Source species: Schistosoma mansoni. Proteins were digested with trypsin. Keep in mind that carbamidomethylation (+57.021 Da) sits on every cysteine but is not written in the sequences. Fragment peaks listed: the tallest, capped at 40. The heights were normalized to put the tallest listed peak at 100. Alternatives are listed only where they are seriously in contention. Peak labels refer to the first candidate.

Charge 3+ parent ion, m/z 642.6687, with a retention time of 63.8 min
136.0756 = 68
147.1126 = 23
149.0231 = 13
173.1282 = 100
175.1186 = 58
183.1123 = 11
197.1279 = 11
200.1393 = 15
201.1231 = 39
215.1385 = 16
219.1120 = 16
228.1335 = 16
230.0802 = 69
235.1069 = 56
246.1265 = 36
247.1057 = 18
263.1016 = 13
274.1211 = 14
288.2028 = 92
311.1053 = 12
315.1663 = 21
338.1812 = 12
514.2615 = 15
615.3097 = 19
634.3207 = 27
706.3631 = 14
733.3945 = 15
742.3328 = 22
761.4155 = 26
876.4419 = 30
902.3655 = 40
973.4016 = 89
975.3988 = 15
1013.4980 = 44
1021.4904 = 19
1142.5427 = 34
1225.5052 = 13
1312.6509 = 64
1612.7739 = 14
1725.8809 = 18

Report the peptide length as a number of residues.
17 residues in total.

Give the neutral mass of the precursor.
Applying (m/z − 1.00728) × 3 yields 1924.984 Da.

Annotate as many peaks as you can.
147.1126 (y1), 761.4155 (y6), 876.4419 (y7), 1013.4980 (y8), 1142.5427 (y9), 1312.6509 (y11), 706.3631 (y12²⁺), 1725.8809 (y15), 201.1231 (b2), 183.1123 (b2-H2O), 173.1282 (a2), 315.1663 (internal-LNS)

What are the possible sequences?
{"TVLNSVGIEHDSERLEK": "99%"}

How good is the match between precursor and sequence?
Using the theoretical m/z of 642.6691, one obtains an error of -0.6 ppm.

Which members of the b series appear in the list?
b2.

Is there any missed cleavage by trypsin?
1 found, after R14.

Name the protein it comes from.
Large ribosomal subunit protein P2 (G4VFI4), residues 25 to 41.